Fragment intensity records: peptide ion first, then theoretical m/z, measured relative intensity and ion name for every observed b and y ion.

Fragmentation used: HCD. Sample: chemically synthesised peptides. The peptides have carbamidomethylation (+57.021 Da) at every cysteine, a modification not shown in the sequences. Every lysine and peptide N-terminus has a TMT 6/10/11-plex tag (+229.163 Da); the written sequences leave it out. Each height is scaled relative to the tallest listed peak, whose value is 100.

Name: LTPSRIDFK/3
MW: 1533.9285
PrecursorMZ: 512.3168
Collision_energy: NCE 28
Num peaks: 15
262.1757 3 y2²⁺
343.2543 8 b1
376.2757 10 y1
392.7476 18 b5²⁺
444.3019 17 b2
449.2896 3 b6²⁺
454.2818 2 y5²⁺
506.8031 100 b7²⁺
523.3442 58 y2
546.3242 8 y7²⁺
580.3373 5 b8²⁺
596.8480 12 y8²⁺
628.3867 2 b4
638.3711 12 y3
751.4551 7 y4

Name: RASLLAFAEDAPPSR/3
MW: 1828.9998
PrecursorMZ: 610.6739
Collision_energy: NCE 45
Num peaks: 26
175.1190 45 y1
193.6393 5 b1²⁺
228.6319 5 y4²⁺
262.1510 4 y2
272.6739 17 b3²⁺
329.2159 15 b4²⁺
359.2037 22 y3
385.7579 34 b5²⁺
421.2765 34 b6²⁺
456.2565 45 y4
494.8107 14 b7²⁺
527.2936 100 y5
530.3292 9 b8²⁺
544.3405 10 b3
594.8505 2 b9²⁺
642.3206 12 y6
652.3640 11 b10²⁺
657.4245 24 b4
770.5086 26 b5
771.3632 9 y7
841.5457 25 b6
842.4003 11 y8
988.6141 5 b7
1059.6512 2 b8
1060.5059 3 y10
1303.7208 3 b10

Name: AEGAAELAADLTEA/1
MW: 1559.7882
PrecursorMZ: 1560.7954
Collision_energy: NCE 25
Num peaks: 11
430.2499 11 b2
558.3085 16 b4
629.3456 15 b5
758.3882 40 b6
871.4723 52 b7
942.5094 67 b8
1013.5465 56 b9
1128.5735 100 b10
1241.6575 48 b11
1342.7052 37 b12
1471.7478 51 b13

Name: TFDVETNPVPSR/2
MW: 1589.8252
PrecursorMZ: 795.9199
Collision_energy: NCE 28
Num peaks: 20
175.1190 17 y1
331.2179 28 b1
359.2037 33 y3
458.2722 2 y4
478.2863 12 b2
555.3250 22 y5
593.3132 100 b3
669.3679 7 y6
692.3817 13 b4
770.4155 33 y7
821.4243 31 b5
899.4581 9 y8
922.4719 8 b6
998.5266 59 y9
1036.5149 25 b7
1113.5535 8 y10
1133.5676 4 b8
1232.6360 21 b9
1260.6219 16 y11
1416.7208 4 b11

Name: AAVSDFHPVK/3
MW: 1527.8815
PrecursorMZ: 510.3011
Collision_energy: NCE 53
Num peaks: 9
301.2073 74 b1
372.2444 100 b2
376.2757 85 y1
471.3128 40 b3
475.3441 40 y2
558.3448 19 b4
572.3969 33 y3
673.3718 79 b5
820.4402 2 b6

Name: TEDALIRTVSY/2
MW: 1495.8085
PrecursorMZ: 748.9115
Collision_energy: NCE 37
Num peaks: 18
182.0812 8 y1
269.1132 16 y2
331.2179 13 b1
460.2605 13 b2
514.8005 19 b7²⁺
565.3243 11 b8²⁺
575.2874 88 b3
614.8586 8 b9²⁺
625.3304 11 y5
646.3245 52 b4
658.3746 16 b10²⁺
738.4145 6 y6
759.4086 100 b5
851.4985 6 y7
872.4927 27 b6
922.5356 88 y8
1037.5626 22 y9
1166.6052 16 y10

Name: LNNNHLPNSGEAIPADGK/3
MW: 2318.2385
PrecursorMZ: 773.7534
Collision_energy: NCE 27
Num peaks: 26
358.7107 16 y5²⁺
411.7246 18 b5²⁺
415.2527 2 y6²⁺
433.2972 13 y2
468.2667 12 b6²⁺
516.7930 1 b7²⁺
548.3242 5 y3
573.8145 3 b8²⁺
617.3305 3 b9²⁺
619.3613 4 y4
645.8412 2 b10²⁺
685.3831 4 b4
692.8671 13 y12²⁺
710.3625 17 b11²⁺
716.4140 100 y5
745.8811 64 b12²⁺
749.4092 2 y13²⁺
802.4232 48 b13²⁺
822.4420 11 b5
829.4981 5 y6
900.5352 4 y7
935.5260 25 b6
943.9816 1 b16²⁺
1086.5992 1 y9
1384.7269 3 y12
1603.8390 1 b13

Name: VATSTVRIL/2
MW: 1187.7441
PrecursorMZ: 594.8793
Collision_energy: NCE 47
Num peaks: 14
132.1019 16 y1
245.1860 15 y2
329.2386 100 b1
400.2757 72 b2
401.2871 27 y3
472.7899 31 b7²⁺
500.3555 15 y4
501.3234 63 b3
588.3555 82 b4
688.4352 17 y6
689.4031 96 b5
788.4716 22 b6
789.4828 29 y7
860.5200 42 y8

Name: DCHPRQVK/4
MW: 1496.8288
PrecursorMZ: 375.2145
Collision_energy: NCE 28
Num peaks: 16
286.1904 3 y5³⁺
321.6470 6 b3²⁺
331.8767 2 y6³⁺
341.8379 1 b6³⁺
345.1971 23 b1
376.2757 40 y1
380.2556 3 y4²⁺
385.2202 19 y7³⁺
428.7820 100 y5²⁺
448.2239 3 b5²⁺
475.3441 2 y2
497.3114 3 y6²⁺
505.2278 9 b2
512.2532 3 b6²⁺
603.4027 3 y3
642.2867 1 b3